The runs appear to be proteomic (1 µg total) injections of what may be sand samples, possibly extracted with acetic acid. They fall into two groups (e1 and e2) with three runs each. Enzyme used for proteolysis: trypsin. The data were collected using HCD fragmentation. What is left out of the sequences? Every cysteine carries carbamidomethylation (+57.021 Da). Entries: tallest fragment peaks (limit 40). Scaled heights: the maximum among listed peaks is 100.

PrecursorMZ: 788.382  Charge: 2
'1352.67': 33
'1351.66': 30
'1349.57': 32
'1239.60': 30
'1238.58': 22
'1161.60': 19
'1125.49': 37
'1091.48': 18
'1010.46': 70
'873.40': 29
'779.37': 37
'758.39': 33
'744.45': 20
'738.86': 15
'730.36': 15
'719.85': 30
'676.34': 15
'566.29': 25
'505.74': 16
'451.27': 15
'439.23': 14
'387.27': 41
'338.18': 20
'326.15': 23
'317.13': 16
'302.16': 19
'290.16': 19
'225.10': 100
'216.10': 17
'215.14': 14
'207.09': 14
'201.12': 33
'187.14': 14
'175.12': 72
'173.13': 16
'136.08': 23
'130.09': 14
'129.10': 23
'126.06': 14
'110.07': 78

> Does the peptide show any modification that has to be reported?
No reportable modification.

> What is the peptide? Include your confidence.
HSLIDHDVYYSAR (confidence 0.99)

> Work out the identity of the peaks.
immonium H = 110.07, immonium Y = 136.08, int(SL-CO) = 173.13, y1 = 175.12, int(SL) = 201.12, b2-H2O = 207.09, b2 = 225.10, b3 = 338.18, b4 = 451.27, y8²⁺ = 505.74, b5 = 566.29, y11²⁺ = 676.34, y12²⁺ = 719.85, y6 = 758.39, prec-H2O²⁺ = 779.37, y7 = 873.40, y8 = 1010.46, y9 = 1125.49, y10 = 1238.58, y10 13C = 1239.60, y11 = 1351.66, y11 13C = 1352.67

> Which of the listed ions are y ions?
y1, y6, y7, y8, y9, y10, y11 and y12.

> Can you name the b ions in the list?
b2, b3, b4 and b5.

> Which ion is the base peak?
m/z: 225.10 | Ion: b2 | Description: the first 2 residues (HS), charge 1+